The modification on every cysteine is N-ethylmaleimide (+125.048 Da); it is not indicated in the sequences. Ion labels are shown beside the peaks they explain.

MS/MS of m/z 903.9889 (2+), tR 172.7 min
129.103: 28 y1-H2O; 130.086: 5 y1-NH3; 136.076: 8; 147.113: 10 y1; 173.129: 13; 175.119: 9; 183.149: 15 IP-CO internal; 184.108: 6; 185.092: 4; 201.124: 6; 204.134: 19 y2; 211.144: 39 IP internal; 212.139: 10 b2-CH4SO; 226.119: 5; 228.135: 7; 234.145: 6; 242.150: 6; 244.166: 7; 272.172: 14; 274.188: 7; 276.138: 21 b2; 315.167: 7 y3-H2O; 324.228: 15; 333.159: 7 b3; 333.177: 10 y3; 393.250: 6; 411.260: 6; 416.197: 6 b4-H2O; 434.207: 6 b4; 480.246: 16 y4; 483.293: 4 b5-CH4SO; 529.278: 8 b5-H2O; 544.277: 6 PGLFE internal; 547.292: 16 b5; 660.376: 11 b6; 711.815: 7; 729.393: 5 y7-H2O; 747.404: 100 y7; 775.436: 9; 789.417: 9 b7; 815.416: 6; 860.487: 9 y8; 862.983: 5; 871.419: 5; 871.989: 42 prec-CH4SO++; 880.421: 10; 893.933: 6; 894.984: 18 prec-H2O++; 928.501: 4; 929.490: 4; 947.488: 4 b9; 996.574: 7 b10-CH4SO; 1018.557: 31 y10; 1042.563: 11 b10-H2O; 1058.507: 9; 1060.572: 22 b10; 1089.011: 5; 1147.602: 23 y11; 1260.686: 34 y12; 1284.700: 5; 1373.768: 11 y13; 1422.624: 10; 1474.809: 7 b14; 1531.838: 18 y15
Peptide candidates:
1. M(+15.99)KGTILEGTIPGLFEGK, probability 0.99
Modified residues: oxidation on M1; Calculated mass: 1805.9597 Da; Precursor mass error: +1.9 ppm; Share of listed intensity explained: 74%; Measured neutral mass: 1805.963 Da

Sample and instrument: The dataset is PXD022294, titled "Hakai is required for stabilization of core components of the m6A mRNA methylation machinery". Derived from Drosophila melanogaster. The sample: strain: S2R+; material: cells; genotype: control knockdown (lacZ dsRNA). Digestion enzyme: trypsin. Instrument: Q Exactive Plus, HCD.